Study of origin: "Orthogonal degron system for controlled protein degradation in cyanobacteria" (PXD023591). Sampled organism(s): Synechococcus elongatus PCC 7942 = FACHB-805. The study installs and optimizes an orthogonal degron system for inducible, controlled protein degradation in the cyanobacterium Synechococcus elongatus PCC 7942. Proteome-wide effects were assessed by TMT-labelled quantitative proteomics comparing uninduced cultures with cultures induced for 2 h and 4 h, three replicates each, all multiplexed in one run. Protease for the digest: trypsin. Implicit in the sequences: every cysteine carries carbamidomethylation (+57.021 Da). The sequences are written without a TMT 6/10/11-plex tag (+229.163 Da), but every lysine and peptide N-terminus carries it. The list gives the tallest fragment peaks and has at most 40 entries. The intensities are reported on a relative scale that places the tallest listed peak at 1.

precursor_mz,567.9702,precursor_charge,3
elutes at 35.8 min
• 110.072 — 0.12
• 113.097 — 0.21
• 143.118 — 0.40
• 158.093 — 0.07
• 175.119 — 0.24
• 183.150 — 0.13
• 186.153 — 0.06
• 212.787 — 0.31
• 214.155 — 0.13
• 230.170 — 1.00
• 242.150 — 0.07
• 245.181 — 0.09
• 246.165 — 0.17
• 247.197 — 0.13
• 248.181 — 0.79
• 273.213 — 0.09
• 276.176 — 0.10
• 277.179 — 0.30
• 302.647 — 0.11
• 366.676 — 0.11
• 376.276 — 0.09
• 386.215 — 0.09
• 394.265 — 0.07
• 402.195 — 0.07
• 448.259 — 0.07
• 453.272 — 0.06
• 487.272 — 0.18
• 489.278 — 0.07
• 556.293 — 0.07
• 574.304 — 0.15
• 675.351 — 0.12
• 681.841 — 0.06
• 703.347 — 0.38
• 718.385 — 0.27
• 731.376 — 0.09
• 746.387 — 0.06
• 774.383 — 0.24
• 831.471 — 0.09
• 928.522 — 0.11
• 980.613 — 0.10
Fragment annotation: {"y1 +R": 175.119, "y4 +VNT": 489.278, "y6 +TQ": 718.385, "y7 +L": 831.471, "y8 +P": 928.522, "b3 +AAD": 487.272, "b4 +S": 574.304, "b5 +E": 703.347, "b6 +A": 774.383, "y1-NH3": 158.093, "b4-H2O": 556.293, "a1": 273.213, "a5": 675.351, "a6": 746.387, "whole tag": 230.170}
Peptide: AADSEAPLTQVNTR
Estimated probability: 0.99
Formula: C68[13C]4H121N20[15N]O26
Monoisotopic mass: 1700.8896 Da
Precursor mass error: -0.5 ppm
Backbone bonds with an ion: 8 of 13
Precursor neutral mass: 1700.889 Da